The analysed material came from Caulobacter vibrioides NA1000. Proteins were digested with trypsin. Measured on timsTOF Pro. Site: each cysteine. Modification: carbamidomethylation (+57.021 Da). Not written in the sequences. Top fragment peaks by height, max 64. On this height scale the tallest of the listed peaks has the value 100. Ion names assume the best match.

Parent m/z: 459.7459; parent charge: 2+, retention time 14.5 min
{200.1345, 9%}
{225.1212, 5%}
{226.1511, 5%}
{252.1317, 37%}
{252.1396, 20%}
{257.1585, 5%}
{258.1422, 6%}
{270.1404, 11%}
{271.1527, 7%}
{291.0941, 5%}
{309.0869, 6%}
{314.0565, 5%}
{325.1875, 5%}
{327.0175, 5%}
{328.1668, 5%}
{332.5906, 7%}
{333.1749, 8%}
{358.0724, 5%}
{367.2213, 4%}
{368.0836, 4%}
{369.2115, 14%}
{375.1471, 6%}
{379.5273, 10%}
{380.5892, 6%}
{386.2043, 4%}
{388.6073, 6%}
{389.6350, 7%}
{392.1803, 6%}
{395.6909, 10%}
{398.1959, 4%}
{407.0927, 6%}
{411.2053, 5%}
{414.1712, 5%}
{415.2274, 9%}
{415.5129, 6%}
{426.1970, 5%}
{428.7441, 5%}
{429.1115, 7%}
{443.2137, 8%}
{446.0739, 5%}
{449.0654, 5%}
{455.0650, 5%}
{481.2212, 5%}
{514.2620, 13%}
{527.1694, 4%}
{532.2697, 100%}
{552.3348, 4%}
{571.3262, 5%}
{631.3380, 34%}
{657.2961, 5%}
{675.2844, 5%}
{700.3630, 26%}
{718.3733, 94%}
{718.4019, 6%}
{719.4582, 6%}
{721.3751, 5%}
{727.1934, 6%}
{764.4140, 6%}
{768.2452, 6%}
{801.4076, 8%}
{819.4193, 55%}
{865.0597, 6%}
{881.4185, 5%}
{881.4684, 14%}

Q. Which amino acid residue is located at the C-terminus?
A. E = glutamate.

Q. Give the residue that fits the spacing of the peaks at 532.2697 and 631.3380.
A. A residue mass of 99.0684, that of valine (V), matches the observed gap of 99.0683.

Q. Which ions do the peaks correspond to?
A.
333.1749 y3 +GKE
532.2697 y6 +AGA
631.3380 y7 +V
718.3733 y8 +S
819.4193 y9 +T
258.1422 y2-H2O
386.2043 y4-H2O
514.2620 y6-H2O
700.3630 y8-H2O
801.4076 y9-H2O
270.1404 b3-H2O
369.2115 b4-H2O
257.1585 internal AGK

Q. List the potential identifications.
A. VTSVAGAGKE
Estimated confidence: confident, 99%

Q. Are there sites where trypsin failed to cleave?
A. 1, C-terminal to K9.

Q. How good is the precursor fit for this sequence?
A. The calculated m/z is 459.7482, so the error is -5.0 ppm.

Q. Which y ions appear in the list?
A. y3, y6, y7, y8 and y9.